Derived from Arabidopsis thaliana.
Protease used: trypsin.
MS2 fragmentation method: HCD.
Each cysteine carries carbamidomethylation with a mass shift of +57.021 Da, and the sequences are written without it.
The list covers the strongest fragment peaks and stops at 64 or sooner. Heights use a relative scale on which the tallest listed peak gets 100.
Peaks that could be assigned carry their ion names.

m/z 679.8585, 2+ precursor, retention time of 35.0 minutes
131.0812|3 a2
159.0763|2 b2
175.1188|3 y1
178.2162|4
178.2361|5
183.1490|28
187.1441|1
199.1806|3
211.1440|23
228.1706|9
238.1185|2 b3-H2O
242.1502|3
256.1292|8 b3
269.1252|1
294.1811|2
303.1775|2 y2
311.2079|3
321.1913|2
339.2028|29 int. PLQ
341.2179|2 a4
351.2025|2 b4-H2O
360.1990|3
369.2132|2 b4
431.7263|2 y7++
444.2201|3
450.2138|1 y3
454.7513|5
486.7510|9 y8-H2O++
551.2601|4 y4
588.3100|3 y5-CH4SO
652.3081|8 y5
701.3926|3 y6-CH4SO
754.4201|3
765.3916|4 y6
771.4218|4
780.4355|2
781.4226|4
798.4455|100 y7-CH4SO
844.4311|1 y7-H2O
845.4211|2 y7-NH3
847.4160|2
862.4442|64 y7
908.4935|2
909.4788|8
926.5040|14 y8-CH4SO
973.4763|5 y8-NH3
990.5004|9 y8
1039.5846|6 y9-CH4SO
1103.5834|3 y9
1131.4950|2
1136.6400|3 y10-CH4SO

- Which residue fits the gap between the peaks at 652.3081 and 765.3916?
  Here the gap is 113.0835, a match for leucine or isoleucine (L/I) with its residue mass of 113.0841.

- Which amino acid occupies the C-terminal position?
  It is arginine (R).

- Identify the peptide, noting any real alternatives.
  1. SAPLQPLTTM[+15.9949]QR (99%)

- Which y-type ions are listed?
  y1, y2, y3, y4, y5, y6, y7, y8 and y9.